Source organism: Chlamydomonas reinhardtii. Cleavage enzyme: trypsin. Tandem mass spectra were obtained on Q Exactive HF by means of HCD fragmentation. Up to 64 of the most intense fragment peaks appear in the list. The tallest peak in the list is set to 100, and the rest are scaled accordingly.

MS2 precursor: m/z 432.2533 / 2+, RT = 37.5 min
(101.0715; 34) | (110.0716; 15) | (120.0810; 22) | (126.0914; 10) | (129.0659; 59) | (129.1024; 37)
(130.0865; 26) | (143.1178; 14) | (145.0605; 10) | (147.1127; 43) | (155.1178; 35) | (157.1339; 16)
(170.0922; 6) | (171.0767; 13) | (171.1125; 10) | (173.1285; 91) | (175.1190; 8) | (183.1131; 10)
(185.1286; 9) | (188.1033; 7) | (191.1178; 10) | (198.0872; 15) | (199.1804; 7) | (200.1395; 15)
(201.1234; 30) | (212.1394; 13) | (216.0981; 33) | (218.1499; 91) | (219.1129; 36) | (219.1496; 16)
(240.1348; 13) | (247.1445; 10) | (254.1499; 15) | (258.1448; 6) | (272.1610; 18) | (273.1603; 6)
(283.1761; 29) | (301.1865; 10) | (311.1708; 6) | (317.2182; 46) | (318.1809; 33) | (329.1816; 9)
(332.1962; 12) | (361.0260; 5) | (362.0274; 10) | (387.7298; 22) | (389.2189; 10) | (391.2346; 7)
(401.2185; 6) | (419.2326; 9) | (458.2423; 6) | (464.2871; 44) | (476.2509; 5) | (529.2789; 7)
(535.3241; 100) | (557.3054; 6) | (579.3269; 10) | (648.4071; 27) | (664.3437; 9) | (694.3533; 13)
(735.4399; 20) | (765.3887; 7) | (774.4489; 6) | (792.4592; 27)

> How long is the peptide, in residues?
9 residues long.

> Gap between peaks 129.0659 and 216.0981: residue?
They sit 87.0322 apart, and that matches serine (S) (residue mass 87.0320).

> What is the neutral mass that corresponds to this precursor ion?
Computed: 862.492 Da. Method: (m/z − 1.00728) × 2.

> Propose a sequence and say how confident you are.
{"AGSLAFVAK": 0.99}

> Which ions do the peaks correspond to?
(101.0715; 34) a2 | (110.0716; 15) unassigned | (120.0810; 22) immonium F | (126.0914; 10) unassigned | (129.0659; 59) b2 | (129.1024; 37) y1-H2O
(130.0865; 26) y1-NH3 | (143.1178; 14) internal VA-CO | (145.0605; 10) internal GS | (147.1127; 43) y1 | (155.1178; 35) unassigned | (157.1339; 16) internal LA-CO
(170.0922; 6) unassigned | (171.0767; 13) unassigned | (171.1125; 10) internal VA | (173.1285; 91) unassigned | (175.1190; 8) unassigned | (183.1131; 10) unassigned
(185.1286; 9) internal LA | (188.1033; 7) a3 | (191.1178; 10) internal AF-CO | (198.0872; 15) b3-H2O | (199.1804; 7) unassigned | (200.1395; 15) y2-H2O
(201.1234; 30) y2-NH3 | (212.1394; 13) unassigned | (216.0981; 33) b3 | (218.1499; 91) y2 | (219.1129; 36) internal AF | (219.1496; 16) internal FV-CO
(240.1348; 13) internal GSL-H2O | (247.1445; 10) internal FV | (254.1499; 15) internal SLA-H2O | (258.1448; 6) internal GSL | (272.1610; 18) internal SLA | (273.1603; 6) unassigned
(283.1761; 29) unassigned | (301.1865; 10) a4 | (311.1708; 6) b4-H2O | (317.2182; 46) y3 | (318.1809; 33) internal AFV | (329.1816; 9) b4
(332.1962; 12) internal LAF | (361.0260; 5) unassigned | (362.0274; 10) unassigned | (387.7298; 22) y8-H2O 2+ | (389.2189; 10) internal AFVA | (391.2346; 7) unassigned
(401.2185; 6) unassigned | (419.2326; 9) unassigned | (458.2423; 6) unassigned | (464.2871; 44) y4 | (476.2509; 5) unassigned | (529.2789; 7) b6-H2O
(535.3241; 100) y5 | (557.3054; 6) unassigned | (579.3269; 10) unassigned | (648.4071; 27) y6 | (664.3437; 9) unassigned | (694.3533; 13) unassigned
(735.4399; 20) y7 | (765.3887; 7) unassigned | (774.4489; 6) y8-H2O | (792.4592; 27) y8

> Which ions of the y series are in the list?
y1, y2, y3, y4, y5, y6, y7 and y8.

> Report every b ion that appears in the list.
b2, b3 and b4.